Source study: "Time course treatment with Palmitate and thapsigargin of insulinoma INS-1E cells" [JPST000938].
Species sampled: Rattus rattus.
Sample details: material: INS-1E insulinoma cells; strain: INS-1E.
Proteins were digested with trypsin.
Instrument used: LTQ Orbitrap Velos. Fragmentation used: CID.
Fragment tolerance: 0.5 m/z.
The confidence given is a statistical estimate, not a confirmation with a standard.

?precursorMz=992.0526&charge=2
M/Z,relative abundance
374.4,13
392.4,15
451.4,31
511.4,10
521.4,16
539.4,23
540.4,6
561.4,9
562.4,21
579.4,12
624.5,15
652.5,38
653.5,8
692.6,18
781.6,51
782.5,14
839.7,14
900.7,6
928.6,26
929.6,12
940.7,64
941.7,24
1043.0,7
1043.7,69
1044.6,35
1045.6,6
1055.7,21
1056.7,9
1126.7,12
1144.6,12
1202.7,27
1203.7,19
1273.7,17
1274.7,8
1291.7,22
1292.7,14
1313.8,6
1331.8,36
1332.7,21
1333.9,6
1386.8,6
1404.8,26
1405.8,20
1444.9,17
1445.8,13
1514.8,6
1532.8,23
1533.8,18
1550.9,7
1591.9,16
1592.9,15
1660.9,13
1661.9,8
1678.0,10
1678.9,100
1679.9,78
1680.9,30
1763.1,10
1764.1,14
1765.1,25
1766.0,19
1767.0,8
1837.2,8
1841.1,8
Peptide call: (+304.21)-SFIEFDTFIQK(+304.21) (confidence 99%)
Calculated monoisotopic mass: 1982.0974 Da | Precursor error: -3.4 ppm | Intensity explained: 71% | Cleavage: one end was not made by the enzyme | Stretches of unproven order: none
Peak assignments: [(451.4, "y1 +K(+304.21)"), (579.4, "y2 +Q"), (692.6, "y3 +I"), (839.7, "y4 +F"), (940.7, "y5 +T"), (1055.7, "y6 +D"), (1202.7, "y7 +F"), (1331.8, "y8 +E"), (1444.9, "y9 +I"), (1591.9, "y10 +F"), (392.4, "b1 +(+304.21)-S"), (539.4, "b2 +F"), (652.5, "b3 +I"), (781.6, "b4 +E"), (928.6, "b5 +F"), (1043.7, "b6 +D"), (1144.6, "b7 +T"), (1291.7, "b8 +F"), (1404.8, "b9 +I"), (1532.8, "b10 +Q"), (561.4, "y2-H2O"), (562.4, "y2-NH3"), (1313.8, "y8-H2O"), (521.4, "b2-H2O"), (1126.7, "b7-H2O"), (1273.7, "b8-H2O"), (1386.8, "b9-H2O"), (1514.8, "b10-H2O"), (511.4, "a2"), (624.5, "a3"), (900.7, "a5"), (540.4, "b2 isotope"), (653.5, "b3 isotope"), (782.5, "b4 isotope"), (929.6, "b5 isotope"), (941.7, "y5 isotope"), (1044.6, "b6 isotope"), (1056.7, "y6 isotope"), (1203.7, "y7 isotope"), (1274.7, "b8-H2O isotope"), (1292.7, "b8 isotope"), (1332.7, "y8 isotope"), (1405.8, "b9 isotope"), (1445.8, "y9 isotope"), (1533.8, "b10 isotope"), (1592.9, "y10 isotope")]